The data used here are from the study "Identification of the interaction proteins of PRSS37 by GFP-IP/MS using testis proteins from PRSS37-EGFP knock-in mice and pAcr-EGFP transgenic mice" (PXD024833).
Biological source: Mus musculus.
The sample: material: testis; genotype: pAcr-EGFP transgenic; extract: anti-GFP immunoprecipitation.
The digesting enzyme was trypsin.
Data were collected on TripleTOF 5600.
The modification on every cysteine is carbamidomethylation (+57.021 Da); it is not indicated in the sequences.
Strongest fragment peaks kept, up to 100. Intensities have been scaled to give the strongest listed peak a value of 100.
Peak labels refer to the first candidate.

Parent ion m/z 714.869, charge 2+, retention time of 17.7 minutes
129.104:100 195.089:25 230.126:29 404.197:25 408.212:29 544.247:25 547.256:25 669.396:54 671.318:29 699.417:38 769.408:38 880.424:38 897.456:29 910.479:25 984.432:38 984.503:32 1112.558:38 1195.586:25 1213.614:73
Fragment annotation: 408.212 (y4); 769.408 (y7 +TFL); 897.456 (y8 +Q); 984.503 (y9 +S); 1112.558 (y10 +Q); 1213.614 (y11 +T); 1195.586 (b11); 880.424 (y8-NH3)
Sequence: SKTQSQTFLSSSK
Probability correct: 99%
Mods: none | Share of listed intensity explained: 42% | Bond coverage: 7 of 12 | Protein: IQ domain-containing protein N (Iqcn, A0A1D5RMD1) | Protein's organism: Mus musculus | Measured neutral mass: 1427.723 Da | Residues whose order the peaks leave open: S1-K2, T7-L9, S12-K13